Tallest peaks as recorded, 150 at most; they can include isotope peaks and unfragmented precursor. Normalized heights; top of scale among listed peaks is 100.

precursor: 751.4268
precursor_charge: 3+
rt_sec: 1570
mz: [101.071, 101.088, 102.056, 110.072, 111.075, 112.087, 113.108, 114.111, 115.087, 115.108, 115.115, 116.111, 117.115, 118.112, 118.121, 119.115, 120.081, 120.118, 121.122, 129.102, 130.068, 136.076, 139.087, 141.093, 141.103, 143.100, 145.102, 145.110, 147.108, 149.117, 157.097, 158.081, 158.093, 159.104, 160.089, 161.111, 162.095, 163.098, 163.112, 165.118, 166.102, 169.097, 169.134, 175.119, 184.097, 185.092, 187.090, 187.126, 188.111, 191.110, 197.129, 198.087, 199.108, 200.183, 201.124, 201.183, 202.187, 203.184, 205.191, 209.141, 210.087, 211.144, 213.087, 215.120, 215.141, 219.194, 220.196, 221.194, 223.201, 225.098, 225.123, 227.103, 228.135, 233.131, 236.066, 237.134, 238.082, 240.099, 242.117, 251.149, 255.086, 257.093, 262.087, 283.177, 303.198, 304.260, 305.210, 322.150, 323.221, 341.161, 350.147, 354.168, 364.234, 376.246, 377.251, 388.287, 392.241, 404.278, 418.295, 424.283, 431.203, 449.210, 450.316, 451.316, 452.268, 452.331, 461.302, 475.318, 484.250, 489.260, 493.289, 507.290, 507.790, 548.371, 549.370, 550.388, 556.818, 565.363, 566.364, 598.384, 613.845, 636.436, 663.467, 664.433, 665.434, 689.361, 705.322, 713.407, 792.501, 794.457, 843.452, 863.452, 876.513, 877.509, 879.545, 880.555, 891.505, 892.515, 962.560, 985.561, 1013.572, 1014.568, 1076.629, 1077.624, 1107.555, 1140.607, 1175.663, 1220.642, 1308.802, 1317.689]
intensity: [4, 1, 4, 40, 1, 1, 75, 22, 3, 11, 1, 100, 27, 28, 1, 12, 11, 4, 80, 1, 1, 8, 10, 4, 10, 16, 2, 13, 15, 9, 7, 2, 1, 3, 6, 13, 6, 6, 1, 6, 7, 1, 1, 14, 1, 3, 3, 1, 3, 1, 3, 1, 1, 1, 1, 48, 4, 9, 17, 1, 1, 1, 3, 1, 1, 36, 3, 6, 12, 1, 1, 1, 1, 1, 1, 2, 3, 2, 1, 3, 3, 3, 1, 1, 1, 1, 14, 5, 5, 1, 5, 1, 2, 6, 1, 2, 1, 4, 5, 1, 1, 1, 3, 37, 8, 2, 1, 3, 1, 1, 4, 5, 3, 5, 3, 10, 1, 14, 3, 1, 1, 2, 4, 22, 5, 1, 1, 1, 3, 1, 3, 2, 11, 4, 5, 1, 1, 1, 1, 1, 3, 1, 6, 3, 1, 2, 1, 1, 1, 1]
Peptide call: [+304.2054]-FLVPDHVNM[+15.9949]SELVK[+304.2054]
ID confidence: 98%
Modified residues: an iTRAQ 8-plex tag on the N-terminus, oxidation on M9 and an iTRAQ 8-plex tag on K14
Molecular formula: C88[13C]14H166N24[15N]2O28S
Monoisotopic mass: 2251.2496 Da
Error: +4.0 ppm
Bonds covered: 10 of 13
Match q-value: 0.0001
From protein: Microtubule-associated protein 1 light chain 3 alpha (A0A3Q1EM91)
Residues: 52-65
Taxon: Acanthochromis polyacanthus
Neutral mass: 2251.259 Da
Order taken from the database: F1-L2, P4-D5, S10-E11
Fragment matches:
116.111: tag reporter
121.122: tag reporter
113.108: tag reporter
110.072: immonium H
451.316: y1
118.112: tag reporter
117.115: tag reporter
114.111: tag reporter
664.433: b3
305.210: intact tag
565.363: b2
119.115: tag reporter
876.513: b5
115.108: tag reporter
550.388: y2
1076.629: y7-CH4SO
507.290: b6^2
665.434: b3+i
879.545: y5
350.147: internal PDH
663.467: y3
102.056: immonium E
877.509: b5+i
120.118: tag reporter
566.364: b2+i
1013.572: b6
1077.624: y7-CH4SO+i
507.790: b6^2+i
636.436: a3
1014.568: b6+i
118.121: tag reporter
111.075: immonium H+i
424.283: a1
880.555: y5+i
613.845: b8^2
556.818: b7^2
115.115: tag reporter
Probable second peptide in the scan: [+304.2054]-K[+304.2054]LSPITYPQGLAMAR [z=3] - y1 175.119, y8 843.452, y10 1107.555, y11 1220.642, y12 1317.689

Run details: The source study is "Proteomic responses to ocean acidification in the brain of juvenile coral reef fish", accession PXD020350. This one is from Acanthochromis polyacanthus. The study examines how elevated CO2 (short-term, long-term developmental and inter-generational exposure) affects the brain proteome of 5-week-old juvenile spiny damselfish whose parents were either behaviourally sensitive or tolerant to elevated CO2. Pools of three brains per treatment and parental phenotype were labelled with iTRAQ 8-plex, giving two experiments (two family lines) each mixing four CO2 treatments for two parental phenotypes. Recorded for this sample: material: whole brain; time: juvenile, 5 weeks old; extract: protein, tryptic peptides, SCX fractionated; mixed channels: control and elevated CO2 (short-term, long-term, inter-generational) for sensitive and tolerant parental phenotypes. Digestion protease: trypsin. Instrument for these spectra: Q Exactive HF.